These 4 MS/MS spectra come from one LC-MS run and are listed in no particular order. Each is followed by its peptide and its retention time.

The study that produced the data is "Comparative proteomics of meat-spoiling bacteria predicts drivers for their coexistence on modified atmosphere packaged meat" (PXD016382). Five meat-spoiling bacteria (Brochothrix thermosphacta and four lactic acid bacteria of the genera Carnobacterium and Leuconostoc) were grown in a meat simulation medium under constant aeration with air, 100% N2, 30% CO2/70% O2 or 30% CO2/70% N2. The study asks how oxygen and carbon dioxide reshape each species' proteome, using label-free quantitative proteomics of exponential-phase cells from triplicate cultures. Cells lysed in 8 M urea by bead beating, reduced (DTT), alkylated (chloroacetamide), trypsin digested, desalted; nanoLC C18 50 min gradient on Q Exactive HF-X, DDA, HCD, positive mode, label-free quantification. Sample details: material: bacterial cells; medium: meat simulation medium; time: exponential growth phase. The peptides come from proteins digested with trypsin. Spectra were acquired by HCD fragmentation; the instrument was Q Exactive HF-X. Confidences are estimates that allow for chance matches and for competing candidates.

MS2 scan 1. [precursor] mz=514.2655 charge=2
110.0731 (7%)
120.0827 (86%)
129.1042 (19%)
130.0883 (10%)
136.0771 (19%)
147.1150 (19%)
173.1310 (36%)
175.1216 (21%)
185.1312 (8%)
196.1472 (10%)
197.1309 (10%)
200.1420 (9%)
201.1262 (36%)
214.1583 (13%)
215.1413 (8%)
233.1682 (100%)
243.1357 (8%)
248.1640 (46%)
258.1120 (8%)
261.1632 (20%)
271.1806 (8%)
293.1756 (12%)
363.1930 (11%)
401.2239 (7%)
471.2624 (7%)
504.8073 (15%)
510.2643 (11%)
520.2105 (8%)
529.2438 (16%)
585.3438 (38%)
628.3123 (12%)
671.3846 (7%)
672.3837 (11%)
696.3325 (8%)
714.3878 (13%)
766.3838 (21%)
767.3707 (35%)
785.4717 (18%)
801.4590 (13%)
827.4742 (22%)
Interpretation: FIAADFN(deam)TK
Match confidence: 99%
Ion assignments: [(120.08, "imm(F)"), (129.10, "y1-H2O+"), (130.09, "y1-NH3+"), (147.12, "y1+"), (185.13, "int. IA"), (233.17, "a2+"), (248.16, "y2+"), (258.11, "int. AAD"), (261.16, "b2+"), (363.19, "y3+"), (510.26, "y4+"), (696.33, "y6+"), (767.37, "y7+")]
Recorded at 43.1 min

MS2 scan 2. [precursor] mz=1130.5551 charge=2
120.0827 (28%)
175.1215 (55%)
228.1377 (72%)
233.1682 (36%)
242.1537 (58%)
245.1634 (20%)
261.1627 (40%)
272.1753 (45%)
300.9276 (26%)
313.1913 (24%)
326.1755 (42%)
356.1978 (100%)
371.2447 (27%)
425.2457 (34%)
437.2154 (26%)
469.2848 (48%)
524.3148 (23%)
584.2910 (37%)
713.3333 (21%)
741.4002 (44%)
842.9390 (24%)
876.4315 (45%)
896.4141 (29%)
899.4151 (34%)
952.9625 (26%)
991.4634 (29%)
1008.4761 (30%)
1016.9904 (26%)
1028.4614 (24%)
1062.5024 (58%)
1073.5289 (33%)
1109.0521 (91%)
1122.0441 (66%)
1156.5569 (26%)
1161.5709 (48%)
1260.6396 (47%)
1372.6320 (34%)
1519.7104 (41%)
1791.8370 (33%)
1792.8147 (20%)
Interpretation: (carb)-AIQLSNAFTDKEWEFFDR
Match confidence: 90%
Ion assignments: [(120.08, "imm(F)"), (175.12, "y1+"), (228.14, "b2+"), (242.15, "int. IQ"), (356.20, "b3+"), (437.22, "y3+"), (469.28, "b4+"), (584.29, "y4+"), (713.33, "y5+"), (741.40, "b7+"), (896.41, "y14++"), (899.42, "y6+"), (952.96, "y15++"), (1008.48, "y16-NH3++"), (1016.99, "y16++"), (1028.46, "y7+"), (1073.53, "y17++"), (1122.04, "precursor-NH3++"), (1156.56, "y8+"), (1372.63, "y10+"), (1519.71, "y11+"), (1791.84, "y14+")]
Recorded at 64.6 min

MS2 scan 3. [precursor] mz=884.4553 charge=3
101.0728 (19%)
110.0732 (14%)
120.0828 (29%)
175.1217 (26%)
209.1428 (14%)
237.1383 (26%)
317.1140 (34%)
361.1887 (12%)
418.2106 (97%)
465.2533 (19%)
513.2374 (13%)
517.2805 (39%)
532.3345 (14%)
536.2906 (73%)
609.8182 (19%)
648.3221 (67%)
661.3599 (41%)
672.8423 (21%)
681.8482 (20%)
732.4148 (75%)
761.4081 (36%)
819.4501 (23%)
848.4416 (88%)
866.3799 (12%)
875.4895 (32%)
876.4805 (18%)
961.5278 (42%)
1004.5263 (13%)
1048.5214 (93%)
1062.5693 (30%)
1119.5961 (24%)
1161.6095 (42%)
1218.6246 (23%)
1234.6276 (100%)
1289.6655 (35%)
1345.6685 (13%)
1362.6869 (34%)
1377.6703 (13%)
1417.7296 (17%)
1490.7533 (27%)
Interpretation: HVLDAPVSGGDIGAQN(deam)GTLSIMVGGER
Match confidence: 99%
Ion assignments: [(101.07, "imm(Q)"), (110.07, "imm(H)"), (175.12, "y1+"), (209.14, "a2+"), (237.14, "b2+"), (317.11, "int. SGGD"), (361.19, "y3+"), (418.21, "y4+"), (465.25, "b4+"), (513.24, "int. PVSGGD"), (517.28, "y5+"), (536.29, "b5+"), (609.82, "b13++"), (648.32, "y6+"), (672.84, "y13-H2O++"), (681.85, "y13++"), (732.41, "b7+"), (761.41, "y7+"), (819.45, "b8+"), (848.44, "y8+"), (961.53, "y9+"), (1048.52, "b11+"), (1062.57, "y10+"), (1119.60, "y11+"), (1161.61, "b12+"), (1218.62, "b13+"), (1234.63, "y12+"), (1289.67, "b14+"), (1345.67, "y13-NH3+"), (1362.69, "y13+"), (1417.73, "b15+"), (1490.75, "y15+")]
Recorded at 52.9 min

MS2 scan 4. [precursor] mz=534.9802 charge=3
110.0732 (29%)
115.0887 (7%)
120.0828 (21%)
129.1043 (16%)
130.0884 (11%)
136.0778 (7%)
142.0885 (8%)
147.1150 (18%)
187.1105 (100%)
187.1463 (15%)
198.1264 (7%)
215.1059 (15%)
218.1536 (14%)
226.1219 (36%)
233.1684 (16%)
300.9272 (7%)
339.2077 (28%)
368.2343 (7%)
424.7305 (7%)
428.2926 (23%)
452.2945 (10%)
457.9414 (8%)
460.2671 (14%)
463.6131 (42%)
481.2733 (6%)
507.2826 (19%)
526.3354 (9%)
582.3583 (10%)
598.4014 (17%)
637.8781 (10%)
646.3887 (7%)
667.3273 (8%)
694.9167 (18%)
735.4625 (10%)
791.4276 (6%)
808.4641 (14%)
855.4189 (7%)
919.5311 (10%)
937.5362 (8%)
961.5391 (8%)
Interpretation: DVPQLIW(ox)HGLPLAK
Match confidence: 90%
Ion assignments: [(110.07, "imm(H)"), (129.10, "y1-H2O+"), (130.09, "y1-NH3+"), (147.12, "y1+"), (187.11, "a2+"), (198.13, "int. PQ-CO"), (215.11, "b2+"), (218.15, "y2+"), (226.12, "int. PQ"), (339.21, "int. PQL"), (368.23, "y7++"), (428.29, "y4+"), (452.29, "int. PQLI"), (463.61, "y12+++"), (582.36, "y10++"), (598.40, "y6+"), (637.88, "y11-NH3++"), (646.39, "y11++"), (694.92, "y12++"), (735.46, "y7+"), (791.43, "int. PQLIW(ox)H"), (937.54, "y8+")]
Recorded at 54.8 min